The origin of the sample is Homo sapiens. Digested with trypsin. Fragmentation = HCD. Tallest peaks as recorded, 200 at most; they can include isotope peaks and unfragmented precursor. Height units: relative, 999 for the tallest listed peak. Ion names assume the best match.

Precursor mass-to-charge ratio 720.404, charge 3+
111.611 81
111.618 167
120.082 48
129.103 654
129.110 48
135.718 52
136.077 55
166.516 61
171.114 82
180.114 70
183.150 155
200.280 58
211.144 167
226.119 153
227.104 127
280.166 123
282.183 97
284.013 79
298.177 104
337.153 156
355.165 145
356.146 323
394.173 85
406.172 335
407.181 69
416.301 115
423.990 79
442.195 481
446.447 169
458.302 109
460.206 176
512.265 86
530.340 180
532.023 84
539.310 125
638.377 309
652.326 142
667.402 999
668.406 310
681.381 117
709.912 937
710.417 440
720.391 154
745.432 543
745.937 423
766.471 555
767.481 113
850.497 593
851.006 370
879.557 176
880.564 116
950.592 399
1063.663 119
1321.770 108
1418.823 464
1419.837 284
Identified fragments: 416.30 -> y3 +LRK, 530.34 -> y4 +N, 667.40 -> y5 +H, 766.47 -> y6 +V, 879.56 -> y7 +L, 950.59 -> y8 +A, 1321.77 -> y11 +EEL, 1418.82 -> y12 +P, 709.91 -> y12^2+, 745.43 -> y13^2+ +A, 850.50 -> y15^2+ +PI, 460.21 -> b4, 129.10 -> y1-H2O, 355.17 -> b3-H2O, 356.15 -> b3-NH3, 442.20 -> b4-H2O, 652.33 -> b6-H2O, 183.15 -> int(PI-CO), 211.14 -> int(PI), 227.10 -> int(PE), 280.17 -> int(SPI-H2O), 282.18 -> int(PIA), 298.18 -> int(SPI), 668.41 -> y5 13C, 710.42 -> y12^2+ 13C, 745.94 -> y13^2+ 13C, 767.48 -> y6 13C, 851.01 -> y15^2+ 13C, 880.56 -> y7 13C, 1419.84 -> y12 13C
Peptide: EDKSPIAPEELALVHNLRK (confident)
PTMs: none
Elemental formula: C95H159N27O30
Backbone bonds with an ion: 10 of 18
From protein: Small ribosomal subunit protein mS29 (DAP3, P51398)
Protein positions: 277-295
Measured neutral mass: 2158.190 Da
Residues whose order the peaks leave open: E1-S4, P5-I6, E9-L11, L17-K19